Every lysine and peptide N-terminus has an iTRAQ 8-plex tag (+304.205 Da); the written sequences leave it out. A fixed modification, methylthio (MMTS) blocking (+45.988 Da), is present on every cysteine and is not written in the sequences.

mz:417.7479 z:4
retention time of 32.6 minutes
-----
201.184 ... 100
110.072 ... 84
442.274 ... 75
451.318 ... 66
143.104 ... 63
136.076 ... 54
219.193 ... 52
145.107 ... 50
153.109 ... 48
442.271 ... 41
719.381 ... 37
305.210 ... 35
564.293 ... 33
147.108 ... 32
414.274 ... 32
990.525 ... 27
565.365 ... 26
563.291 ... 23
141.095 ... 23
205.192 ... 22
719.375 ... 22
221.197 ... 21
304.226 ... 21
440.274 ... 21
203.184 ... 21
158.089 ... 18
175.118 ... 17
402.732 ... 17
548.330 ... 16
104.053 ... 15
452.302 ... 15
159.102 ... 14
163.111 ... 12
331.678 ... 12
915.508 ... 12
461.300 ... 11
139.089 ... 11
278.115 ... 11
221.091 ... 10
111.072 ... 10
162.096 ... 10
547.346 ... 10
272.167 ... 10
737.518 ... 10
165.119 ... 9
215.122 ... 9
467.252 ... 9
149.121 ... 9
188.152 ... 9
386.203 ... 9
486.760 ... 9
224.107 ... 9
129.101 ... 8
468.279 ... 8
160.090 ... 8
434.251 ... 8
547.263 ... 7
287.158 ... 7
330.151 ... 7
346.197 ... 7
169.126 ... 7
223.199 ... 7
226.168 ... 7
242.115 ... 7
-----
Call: HYGGLTGLNK, confident
Monoisotopic mass: 1666.9616 Da
Share of listed intensity explained: 34%
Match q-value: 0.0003
Observed mass: 1666.962 Da
Marked peaks: 110.072 immonium H | 136.076 immonium Y | 278.115 int YGG | 305.210 intact tag | 331.678 b3^2 | 386.203 int TGLN | 414.274 a1 | 442.271 b1 | 451.318 y1 | 467.252 b6^2 | 486.760 b7-H2O^2 | 548.330 y2-NH3 | 565.365 y2 | 719.381 b4 | 915.508 b6-H2O | 990.525 b7

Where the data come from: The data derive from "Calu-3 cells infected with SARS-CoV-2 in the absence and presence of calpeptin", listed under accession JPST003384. Material from Homo sapiens was analysed. Recorded for this sample: strain: Calu-3; material: cells. The enzyme used for digestion was trypsin. The data come from TripleTOF 5600.